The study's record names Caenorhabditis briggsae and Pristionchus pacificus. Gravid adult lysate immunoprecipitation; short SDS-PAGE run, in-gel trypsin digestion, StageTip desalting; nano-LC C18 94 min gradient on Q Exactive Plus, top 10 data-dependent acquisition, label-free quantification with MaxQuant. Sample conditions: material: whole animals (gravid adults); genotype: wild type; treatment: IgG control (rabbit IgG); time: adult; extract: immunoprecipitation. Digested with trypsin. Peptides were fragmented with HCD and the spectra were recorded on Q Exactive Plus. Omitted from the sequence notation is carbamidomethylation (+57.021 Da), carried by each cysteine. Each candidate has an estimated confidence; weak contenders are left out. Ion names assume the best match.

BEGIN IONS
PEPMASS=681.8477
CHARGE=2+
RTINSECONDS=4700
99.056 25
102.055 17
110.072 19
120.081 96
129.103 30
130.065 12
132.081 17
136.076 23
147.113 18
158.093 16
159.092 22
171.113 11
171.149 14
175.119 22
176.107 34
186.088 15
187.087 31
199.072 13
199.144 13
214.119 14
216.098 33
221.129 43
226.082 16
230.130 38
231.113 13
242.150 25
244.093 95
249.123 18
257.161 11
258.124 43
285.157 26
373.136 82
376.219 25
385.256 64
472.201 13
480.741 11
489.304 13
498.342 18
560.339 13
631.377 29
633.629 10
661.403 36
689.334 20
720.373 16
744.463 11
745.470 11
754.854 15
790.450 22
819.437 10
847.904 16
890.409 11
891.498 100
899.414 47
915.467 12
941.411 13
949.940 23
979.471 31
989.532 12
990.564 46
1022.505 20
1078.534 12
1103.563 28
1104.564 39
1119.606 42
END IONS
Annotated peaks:
  175.119 y1 +R
  385.256 y3 +PL
  498.342 y4 +I
  661.403 y5 +Y
  790.450 y6 +E
  891.498 y7 +T
  990.564 y8 +V
  1119.606 y9 +E
  244.093 b2 +NE
  373.136 b3 +E
  472.201 b4 +V
  158.093 y1-NH3
  226.082 b2-H2O
  216.098 a2
  102.055 imm E
  136.076 imm Y
Candidates, best first:
1. NEEVTEYIPLR (confident, 99%)
Molecular formula: C60H95N15O21
Calculated mass: 1361.6827 Da
Protein match: Delta(24)-sterol reductase (WBGene00112356, A0A8R1YJY7)
Residues: 312-322
Taxon: Pristionchus pacificus
Measured neutral mass: 1361.681 Da